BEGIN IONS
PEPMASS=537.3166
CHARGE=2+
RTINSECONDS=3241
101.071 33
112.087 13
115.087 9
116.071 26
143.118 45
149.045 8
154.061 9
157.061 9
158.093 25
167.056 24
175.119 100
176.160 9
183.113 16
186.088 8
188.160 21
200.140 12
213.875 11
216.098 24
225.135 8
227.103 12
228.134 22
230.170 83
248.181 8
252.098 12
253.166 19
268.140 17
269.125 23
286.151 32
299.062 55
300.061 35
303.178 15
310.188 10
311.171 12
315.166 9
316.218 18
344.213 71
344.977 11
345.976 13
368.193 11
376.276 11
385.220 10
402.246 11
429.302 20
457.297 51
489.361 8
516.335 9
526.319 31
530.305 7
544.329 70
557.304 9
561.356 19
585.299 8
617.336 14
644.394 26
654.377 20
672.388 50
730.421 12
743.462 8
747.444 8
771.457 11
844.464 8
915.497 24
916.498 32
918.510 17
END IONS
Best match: [TMT6plex]-NLSQVQR
Posterior probability: 0.99
Elemental formula: C42[13C]4H81N14[15N]O14; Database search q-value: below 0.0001; Protein match: Serendipity locus protein beta (Sry-beta, P07665); Neutral mass: 1072.619 Da; Order not fixed by the main ion series: none
Assigned peaks: 175.119 [y1 +R]; 303.178 [y2 +Q]; 402.246 [y3 +V]; 530.305 [y4 +Q]; 617.336 [y5 +S]; 730.421 [y6 +L]; 344.213 [b1 +[TMT6plex]-N]; 457.297 [b2 +L]; 544.329 [b3 +S]; 672.388 [b4 +Q]; 771.457 [b5 +V]; 158.093 [y1-NH3]; 286.151 [y2-NH3]; 385.220 [y3-NH3]; 526.319 [b3-H2O]; 654.377 [b4-H2O]; 316.218 [a1]; 429.302 [a2]; 516.335 [a3]; 644.394 [a4]; 743.462 [a5]; 200.140 [int(QV-CO)]; 216.098 [int(SQ)]; 228.134 [int(QV)]; 315.166 [int(SQV)]; 101.071 [imm Q]; 112.087 [imm R-NH3]; 230.170 [whole tag]

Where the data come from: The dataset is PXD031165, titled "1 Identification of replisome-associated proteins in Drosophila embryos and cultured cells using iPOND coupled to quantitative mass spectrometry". Species sampled: Drosophila melanogaster. Conditions of this sample: material: whole embryos; time: 3-5 h after egg laying (post-MZT); extract: iPOND streptavidin pull-down of EdU-labelled nascent chromatin; multiplexed conditions: EdU pulse and thymidine chase replicates. The proteins had been digested by trypsin. Precursor fragmentation: HCD.